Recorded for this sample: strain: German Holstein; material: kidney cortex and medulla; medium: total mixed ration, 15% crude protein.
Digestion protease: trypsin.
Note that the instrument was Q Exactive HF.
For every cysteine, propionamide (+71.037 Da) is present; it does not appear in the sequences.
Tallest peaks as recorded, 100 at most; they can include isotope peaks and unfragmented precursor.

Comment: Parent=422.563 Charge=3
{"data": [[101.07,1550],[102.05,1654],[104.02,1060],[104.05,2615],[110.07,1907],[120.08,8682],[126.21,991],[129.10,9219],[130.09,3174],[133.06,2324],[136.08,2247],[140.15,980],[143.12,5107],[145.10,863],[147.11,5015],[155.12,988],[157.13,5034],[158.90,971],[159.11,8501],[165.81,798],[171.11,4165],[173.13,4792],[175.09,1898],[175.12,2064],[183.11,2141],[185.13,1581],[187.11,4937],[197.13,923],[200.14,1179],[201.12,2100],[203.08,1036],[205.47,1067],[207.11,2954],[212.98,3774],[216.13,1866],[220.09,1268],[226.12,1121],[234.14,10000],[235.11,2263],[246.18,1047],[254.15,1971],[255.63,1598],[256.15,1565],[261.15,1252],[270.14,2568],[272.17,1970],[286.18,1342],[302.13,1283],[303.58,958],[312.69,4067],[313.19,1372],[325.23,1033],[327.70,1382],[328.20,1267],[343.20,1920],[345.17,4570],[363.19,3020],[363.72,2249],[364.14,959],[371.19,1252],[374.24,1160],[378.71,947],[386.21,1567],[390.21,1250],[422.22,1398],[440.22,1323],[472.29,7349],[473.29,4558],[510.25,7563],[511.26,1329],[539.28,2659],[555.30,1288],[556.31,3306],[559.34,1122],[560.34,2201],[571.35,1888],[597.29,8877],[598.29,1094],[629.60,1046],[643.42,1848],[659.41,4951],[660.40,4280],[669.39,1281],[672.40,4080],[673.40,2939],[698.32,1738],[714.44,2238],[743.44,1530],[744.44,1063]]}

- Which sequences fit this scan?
  1. VKDVNLSFESK (prob. 99%)

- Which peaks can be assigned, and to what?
  102.05	immonium E
120.08	immonium F
129.10	y1-H2O
130.09	y1-NH3
147.11	y1
216.13	y2-H2O
234.14	y2
255.63	y4^2
270.14	b5-NH3^2
343.20	b3
345.17	y3-H2O
363.19	y3
378.71	b7^2
510.25	y4
511.26	y4+i
539.28	b5-NH3
556.31	b5
597.29	y5
598.29	y5+i
669.39	b6

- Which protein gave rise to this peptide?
  Serine/threonine-protein kinase MRCK beta (CDC42BPB, E1BP72), residues 900 to 910.

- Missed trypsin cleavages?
  It contains 1, located after K2.

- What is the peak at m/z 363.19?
  Ion: y3. m/z: 363.19. Corresponds to the last 3 residues (ESK), charge 1+.